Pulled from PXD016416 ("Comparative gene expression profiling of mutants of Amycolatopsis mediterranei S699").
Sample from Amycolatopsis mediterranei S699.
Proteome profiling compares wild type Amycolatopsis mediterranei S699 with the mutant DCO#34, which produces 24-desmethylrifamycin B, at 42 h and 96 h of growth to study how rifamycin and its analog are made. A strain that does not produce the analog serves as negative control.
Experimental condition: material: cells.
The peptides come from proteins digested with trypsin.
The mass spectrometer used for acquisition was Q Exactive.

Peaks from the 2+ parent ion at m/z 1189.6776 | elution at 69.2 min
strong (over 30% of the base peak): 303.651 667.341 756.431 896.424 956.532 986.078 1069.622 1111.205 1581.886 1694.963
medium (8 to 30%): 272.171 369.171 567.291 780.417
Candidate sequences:
- NALNTAVIGGADLVITVGGTGVLPR | 0.60
- something else | 0.40
Peak labels:
* 272.17 = y2
* 756.43 = y8
* 956.53 = y10
* 1069.62 = y11
* 1581.89 = y17
* 1694.96 = y18
* 567.29 = b6-H2O
* 667.34 = b7-NH3
* 780.42 = b8-NH3